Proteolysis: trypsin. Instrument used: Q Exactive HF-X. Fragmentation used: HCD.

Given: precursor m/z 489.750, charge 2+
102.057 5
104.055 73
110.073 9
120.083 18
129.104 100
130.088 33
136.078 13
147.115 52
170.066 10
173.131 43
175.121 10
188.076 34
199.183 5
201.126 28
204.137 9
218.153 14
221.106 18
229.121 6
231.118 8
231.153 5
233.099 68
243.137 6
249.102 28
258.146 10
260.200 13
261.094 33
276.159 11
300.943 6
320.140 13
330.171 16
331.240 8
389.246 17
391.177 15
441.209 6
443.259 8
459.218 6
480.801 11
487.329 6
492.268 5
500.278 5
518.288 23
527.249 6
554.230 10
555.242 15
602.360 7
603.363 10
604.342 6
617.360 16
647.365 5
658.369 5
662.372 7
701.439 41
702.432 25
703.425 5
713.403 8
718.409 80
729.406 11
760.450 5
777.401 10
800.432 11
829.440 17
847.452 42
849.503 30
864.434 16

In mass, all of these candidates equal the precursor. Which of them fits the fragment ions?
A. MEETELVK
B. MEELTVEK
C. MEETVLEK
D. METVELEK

D. Matched b and y ions by option: 4 for A, 5 for B, 6 for C and 8 for D.

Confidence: 0.99
Ion assignments: 147.115 [y1]; 276.159 [y2]; 389.246 [y3]; 518.288 [y4]; 617.360 [y5]; 718.409 [y6]; 847.452 [y7]; 261.094 [b2]; 129.104 [y1-18]; 130.088 [y1-17]; 258.146 [y2-18]; 500.278 [y4-18]; 829.440 [y7-18]; 233.099 [a2]; 173.131 [internal-TV-28]; 201.126 [internal-TV]; 229.121 [internal-VE]; 243.137 [internal-EL]; 330.171 [internal-ETV]; 443.259 [internal-TVEL]; 459.218 [internal-ETVE]; 102.057 [imm E]; 104.055 [imm M]